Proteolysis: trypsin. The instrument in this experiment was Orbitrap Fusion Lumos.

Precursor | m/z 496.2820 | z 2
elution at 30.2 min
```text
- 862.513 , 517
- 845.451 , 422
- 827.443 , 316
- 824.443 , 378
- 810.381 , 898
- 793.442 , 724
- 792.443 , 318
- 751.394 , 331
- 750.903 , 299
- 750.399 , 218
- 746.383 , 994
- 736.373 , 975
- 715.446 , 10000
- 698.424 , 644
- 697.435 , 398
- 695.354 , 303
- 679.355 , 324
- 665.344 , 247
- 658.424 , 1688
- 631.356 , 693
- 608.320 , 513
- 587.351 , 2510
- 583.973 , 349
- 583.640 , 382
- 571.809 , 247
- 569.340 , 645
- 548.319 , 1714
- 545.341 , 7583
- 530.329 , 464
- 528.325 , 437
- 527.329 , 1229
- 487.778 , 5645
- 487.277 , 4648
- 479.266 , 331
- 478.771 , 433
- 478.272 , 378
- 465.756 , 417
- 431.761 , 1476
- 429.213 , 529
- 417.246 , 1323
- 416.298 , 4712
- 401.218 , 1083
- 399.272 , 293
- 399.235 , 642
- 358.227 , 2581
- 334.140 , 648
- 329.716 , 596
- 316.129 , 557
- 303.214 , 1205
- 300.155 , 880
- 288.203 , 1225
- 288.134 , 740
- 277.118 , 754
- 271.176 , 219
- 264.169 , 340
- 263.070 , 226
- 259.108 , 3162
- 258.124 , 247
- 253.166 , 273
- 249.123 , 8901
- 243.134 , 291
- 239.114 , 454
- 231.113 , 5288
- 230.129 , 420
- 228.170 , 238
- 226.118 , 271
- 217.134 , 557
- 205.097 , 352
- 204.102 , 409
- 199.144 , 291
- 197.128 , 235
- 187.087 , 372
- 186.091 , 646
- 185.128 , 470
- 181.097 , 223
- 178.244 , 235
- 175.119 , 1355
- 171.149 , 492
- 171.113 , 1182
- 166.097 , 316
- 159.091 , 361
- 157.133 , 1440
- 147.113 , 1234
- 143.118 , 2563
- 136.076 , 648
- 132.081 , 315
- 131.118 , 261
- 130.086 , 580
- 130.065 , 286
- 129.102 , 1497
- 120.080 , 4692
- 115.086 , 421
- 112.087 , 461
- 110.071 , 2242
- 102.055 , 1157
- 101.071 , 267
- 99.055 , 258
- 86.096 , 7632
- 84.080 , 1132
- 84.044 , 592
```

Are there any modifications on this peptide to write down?
No modification to report.

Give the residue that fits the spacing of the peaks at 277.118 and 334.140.
The difference is 57.022, which corresponds to glycine (G), residue mass 57.021.

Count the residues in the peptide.
Residue count: 8.

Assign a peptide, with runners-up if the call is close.
EFGLELRK
Certainty: 0.99

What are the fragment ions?
84.044 is immonium E-H2O, 84.080 is immonium K-NH3, 86.096 is immonium L/I, 102.055 is a(1), 112.087 is immonium R-NH3, 120.080 is immonium F, 129.102 is y(1)-H2O, 130.086 is y(1)-NH3, 143.118 is int GL-CO, 147.113 is y(1), 171.113 is int GL, 205.097 is int FG, 243.134 is int LE, 249.123 is a(2), 259.108 is b(2)-H2O, 264.169 is y(4)-H2O²⁺, 277.118 is b(2), 300.155 is int GLE, 303.214 is y(2), 316.129 is b(3)-H2O, 329.716 is y(5)²⁺, 334.140 is b(3), 358.227 is y(6)²⁺, 399.235 is int ELR, 399.272 is y(3)-NH3, 416.298 is y(3), 429.213 is b(4)-H2O, 431.761 is y(7)²⁺, 487.277 is parent-H2O²⁺, 487.778 is parent-H2O²⁺ iso1, 527.329 is y(4)-H2O, 545.341 is y(4), 658.424 is y(5), 697.435 is y(6)-H2O, 698.424 is y(6)-NH3, 715.446 is y(6), 827.443 is b(7)-H2O, 845.451 is b(7), 862.513 is y(7)